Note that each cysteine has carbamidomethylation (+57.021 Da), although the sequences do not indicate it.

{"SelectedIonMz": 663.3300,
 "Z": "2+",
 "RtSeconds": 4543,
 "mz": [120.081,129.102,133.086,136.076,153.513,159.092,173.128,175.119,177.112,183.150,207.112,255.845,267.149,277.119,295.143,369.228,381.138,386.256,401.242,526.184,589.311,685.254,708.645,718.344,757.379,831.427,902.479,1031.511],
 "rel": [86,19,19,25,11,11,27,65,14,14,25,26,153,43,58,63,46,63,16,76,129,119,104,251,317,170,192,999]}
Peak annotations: 175.119 y1 +R; 589.311 y4 +WVE; 718.344 y5 +E; 831.427 y6 +I; 902.479 y7 +A; 1031.511 y8 +E; 295.143 b2 +FF; 267.149 a2; 277.119 int FE; 120.081 immonium F; 159.092 immonium W
Candidates, best first:
1) FFEAIEWVER (0.99)
Chemical formula: C64H88N14O17 | Monoisotopic mass: 1324.6452 Da | Precursor mass error: +0.2 ppm | Matched intensity: 69% | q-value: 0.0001 | Source protein: Uncharacterized protein (CHLRE_03g164700v5, A0A2K3DWN5) | Location: 195-204 | Species: Chlamydomonas reinhardtii | Precursor neutral mass: 1324.645 Da | Residues whose order the peaks leave open: W7-E9

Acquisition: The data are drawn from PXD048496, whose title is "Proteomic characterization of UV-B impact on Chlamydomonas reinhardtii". Sample species: Chlamydomonas reinhardtii. Recorded for this sample: material: cells, membrane-enriched pellet; treatment: control (UV-B blocked); time: 16 h; medium: High Salt Medium. The peptides come from proteins digested with trypsin. The data come from Q Exactive HF.